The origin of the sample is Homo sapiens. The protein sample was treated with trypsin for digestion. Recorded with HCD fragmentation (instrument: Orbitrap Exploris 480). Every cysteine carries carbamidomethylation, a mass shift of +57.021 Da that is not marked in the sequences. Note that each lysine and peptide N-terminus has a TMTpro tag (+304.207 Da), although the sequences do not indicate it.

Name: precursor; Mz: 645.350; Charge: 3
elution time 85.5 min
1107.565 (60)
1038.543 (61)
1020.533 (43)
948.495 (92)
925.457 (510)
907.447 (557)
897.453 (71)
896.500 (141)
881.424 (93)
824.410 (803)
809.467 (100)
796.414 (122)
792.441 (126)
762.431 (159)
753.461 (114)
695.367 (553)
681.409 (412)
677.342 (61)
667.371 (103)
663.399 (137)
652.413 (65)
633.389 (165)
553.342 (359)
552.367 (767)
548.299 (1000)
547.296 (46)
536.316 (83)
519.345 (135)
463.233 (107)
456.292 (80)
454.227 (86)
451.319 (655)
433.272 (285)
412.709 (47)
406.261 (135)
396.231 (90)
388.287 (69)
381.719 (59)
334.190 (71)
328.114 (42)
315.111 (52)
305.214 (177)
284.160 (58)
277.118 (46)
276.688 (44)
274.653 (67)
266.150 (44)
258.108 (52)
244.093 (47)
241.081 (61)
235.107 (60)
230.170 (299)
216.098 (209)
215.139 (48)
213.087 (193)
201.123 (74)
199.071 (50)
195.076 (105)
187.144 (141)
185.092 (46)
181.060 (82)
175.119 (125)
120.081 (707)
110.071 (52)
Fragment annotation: {"b2": 548.299, "b4": 824.410, "y2": 552.367, "F immonium": 120.081, "y1": 451.319, "b5-H2O": 907.447, "b3": 695.367, "b5": 925.457, "y3": 681.409, "b1": 433.272, "int(SQ)": 216.098, "cleaved tag": 305.214, "int(TL-CO)": 187.144, "y5": 896.500, "y3-H2O": 663.399, "y4-NH3": 792.441, "a4": 796.414, "a3": 667.371, "y4": 809.467, "y4-H2O(2+)": 396.231, "int(LS)": 201.123, "b6": 1038.543, "b7-H2O": 1107.565, "int(QE)": 258.108, "int(TL)": 215.139, "int(FE)": 277.118, "y2(2+)": 276.688, "b6-H2O": 1020.533}
Sequences that fit:
* QDFETLSQETK [0.99]
Modifications: only the fixed ones
Share of listed intensity explained: 70%
Backbone bonds with an ion: 10 of 10
From protein: Early endosome antigen 1 (EEA1, Q15075)
Location: 814-824
Taxon: Homo sapiens
Stretches of unproven order: none